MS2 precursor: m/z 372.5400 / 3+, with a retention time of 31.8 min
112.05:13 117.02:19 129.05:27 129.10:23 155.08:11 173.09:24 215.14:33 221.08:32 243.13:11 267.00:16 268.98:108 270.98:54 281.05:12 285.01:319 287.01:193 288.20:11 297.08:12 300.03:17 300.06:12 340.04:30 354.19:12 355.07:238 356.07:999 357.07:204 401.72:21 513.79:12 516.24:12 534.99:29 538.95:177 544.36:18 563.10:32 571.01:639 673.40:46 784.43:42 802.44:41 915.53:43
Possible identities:
1) AELEEQKRL [90%]
Mods: none
Chemical formula: C47H82N14O17
Calculated monoisotopic mass: 1114.5982 Da
Intensity explained: 7%
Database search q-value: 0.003
Protein's organism: Homo sapiens
Residues the ladder does not order: A1-E2, Q6-K7, R8-L9
Fragment ions: 288.20 (y2), 544.36 (y4), 673.40 (y5), 802.44 (y6), 401.72 (y6(2+)), 915.53 (y7), 784.43 (y6-18), 513.79 (y8-18(2+)), 173.09 (a2)

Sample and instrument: Sample source (organism): Homo sapiens. Recorded for this sample: material: primary tumor tissue (sigmoid colon); clinical group: colon adenocarcinoma; extract: HLA class I peptides (W6/32 immunoprecipitation). Enzyme: none (no digestion step). Instrument | Orbitrap Ascend.